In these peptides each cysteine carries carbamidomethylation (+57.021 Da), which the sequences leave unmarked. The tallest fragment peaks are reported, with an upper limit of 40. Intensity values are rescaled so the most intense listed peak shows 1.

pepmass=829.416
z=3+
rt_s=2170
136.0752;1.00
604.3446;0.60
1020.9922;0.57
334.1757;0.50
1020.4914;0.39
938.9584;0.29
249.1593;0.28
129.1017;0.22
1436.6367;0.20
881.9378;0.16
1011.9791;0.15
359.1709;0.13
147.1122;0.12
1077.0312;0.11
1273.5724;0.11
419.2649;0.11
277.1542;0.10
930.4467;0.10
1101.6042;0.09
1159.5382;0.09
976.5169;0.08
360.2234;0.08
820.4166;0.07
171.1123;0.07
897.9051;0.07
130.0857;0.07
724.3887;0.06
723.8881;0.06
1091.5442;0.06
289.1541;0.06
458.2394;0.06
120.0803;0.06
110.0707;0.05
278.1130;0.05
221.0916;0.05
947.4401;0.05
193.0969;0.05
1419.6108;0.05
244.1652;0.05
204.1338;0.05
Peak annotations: 147.1122 -> y1+ +K | 360.2234 -> y3+ +NV | 604.3446 -> y5+ +PF | 820.4166 -> y7+ +TD | 976.5169 -> y8+ +R | 1091.5442 -> y9+ +D | 723.8881 -> y12++ +NLK | 881.9378 -> y15++ +SND | 938.9584 -> y16++ +N | 1020.4914 -> y17++ +Y | 1077.0312 -> y18++ +I | 171.1123 -> b2+ +LG | 334.1757 -> b3+ +Y | 129.1017 -> y1-H2O+ | 130.0857 -> y1-NH3+ | 930.4467 -> y16-NH3++ | 1011.9791 -> y17-NH3++ | 193.0969 -> GY-CO internal | 221.0916 -> GY internal | 249.1593 -> YI-CO internal | 277.1542 -> YI internal | 278.1130 -> YN internal | 359.1709 -> PFN internal | 458.2394 -> PFNV internal | 120.0803 -> immonium F | 136.0752 -> immonium Y | 724.3887 -> y12++ 13C | 1020.9922 -> y17++ 13C
Best candidate: LGYIYNSNDNLKDRTDPFNVK [firm]
Theoretical neutral mass: 2485.2238 Da
Cleavages seen: 12 of 20
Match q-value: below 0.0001

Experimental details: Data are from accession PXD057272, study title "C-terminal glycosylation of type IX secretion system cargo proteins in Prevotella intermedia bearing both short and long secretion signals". Source organism: Prevotella intermedia ATCC 25611 = DSM 20706. Recorded for this sample: strain: ATCC 25611; medium: brain-heart infusion and tryptic soy broth with hemin, vitamin K and cysteine; time: 24 h growth. Proteins were cut into peptides with trypsin. Instrument for these spectra: Orbitrap Fusion Lumos.